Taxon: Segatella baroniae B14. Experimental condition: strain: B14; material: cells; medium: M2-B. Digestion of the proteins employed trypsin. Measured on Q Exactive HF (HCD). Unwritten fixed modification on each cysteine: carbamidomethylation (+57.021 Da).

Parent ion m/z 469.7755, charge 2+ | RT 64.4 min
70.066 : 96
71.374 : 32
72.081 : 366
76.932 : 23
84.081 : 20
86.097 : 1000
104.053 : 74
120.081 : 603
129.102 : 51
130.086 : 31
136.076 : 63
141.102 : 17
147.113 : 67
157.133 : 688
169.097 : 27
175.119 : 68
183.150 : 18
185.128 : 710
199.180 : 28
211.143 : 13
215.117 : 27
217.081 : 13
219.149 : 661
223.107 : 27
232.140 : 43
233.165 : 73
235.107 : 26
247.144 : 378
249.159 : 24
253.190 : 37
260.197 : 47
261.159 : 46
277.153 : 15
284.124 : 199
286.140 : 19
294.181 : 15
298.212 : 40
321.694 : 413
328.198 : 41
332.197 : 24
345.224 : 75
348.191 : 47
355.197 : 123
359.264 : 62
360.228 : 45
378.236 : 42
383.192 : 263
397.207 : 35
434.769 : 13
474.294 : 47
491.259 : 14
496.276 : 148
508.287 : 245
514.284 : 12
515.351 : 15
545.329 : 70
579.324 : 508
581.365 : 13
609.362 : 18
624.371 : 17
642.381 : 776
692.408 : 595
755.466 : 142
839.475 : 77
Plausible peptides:
1. VFLAYIGR (prob. 0.99)
Mods: none
Molecular formula: C46H71N11O10
Monoisotopic mass: 937.5385 Da
Precursor mass error: -2.2 ppm
Bonds covered: 7 of 7
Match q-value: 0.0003
Protein match: Uncharacterized protein (PBR_1712, D8DV96)
Location: 355-362
Organism: Segatella baroniae
Residues whose order the peaks leave open: none
Labelled peaks:
70.066 : 96 "none"
71.374 : 32 "none"
72.081 : 366 "imm. V"
76.932 : 23 "none"
84.081 : 20 "none"
86.097 : 1000 "imm. L/I"
104.053 : 74 "none"
120.081 : 603 "imm. F"
129.102 : 51 "none"
130.086 : 31 "none"
136.076 : 63 "imm. Y"
141.102 : 17 "none"
147.113 : 67 "none"
157.133 : 688 "none"
169.097 : 27 "none"
175.119 : 68 "y1"
183.150 : 18 "none"
185.128 : 710 "none"
199.180 : 28 "none"
211.143 : 13 "none"
215.117 : 27 "none"
217.081 : 13 "none"
219.149 : 661 "a2"
223.107 : 27 "none"
232.140 : 43 "y2"
233.165 : 73 "int(FL-28)"
235.107 : 26 "int(AY)"
247.144 : 378 "b2"
249.159 : 24 "int(YI-28)"
253.190 : 37 "none"
260.197 : 47 "none"
261.159 : 46 "int(FL)"
277.153 : 15 "int(YI)"
284.124 : 199 "none"
286.140 : 19 "none"
294.181 : 15 "none"
298.212 : 40 "none"
321.694 : 413 "none"
328.198 : 41 "y3-17"
332.197 : 24 "int(FLA)"
345.224 : 75 "y3"
348.191 : 47 "int(LAY)"
355.197 : 123 "none"
359.264 : 62 "none"
360.228 : 45 "b3"
378.236 : 42 "none"
383.192 : 263 "none"
397.207 : 35 "none"
434.769 : 13 "none"
474.294 : 47 "none"
491.259 : 14 "y4-17"
496.276 : 148 "none"
508.287 : 245 "y4"
514.284 : 12 "none"
515.351 : 15 "none"
545.329 : 70 "none"
579.324 : 508 "y5"
581.365 : 13 "none"
609.362 : 18 "none"
624.371 : 17 "none"
642.381 : 776 "none"
692.408 : 595 "y6"
755.466 : 142 "none"
839.475 : 77 "y7"
Another precursor seems to contribute: ALLPADVLK (2+), giving y1 147.113, b2 185.128, y2 260.197, b3 298.212, y3 359.264, y4 474.294, y5 545.329, y6 642.381, y7 755.466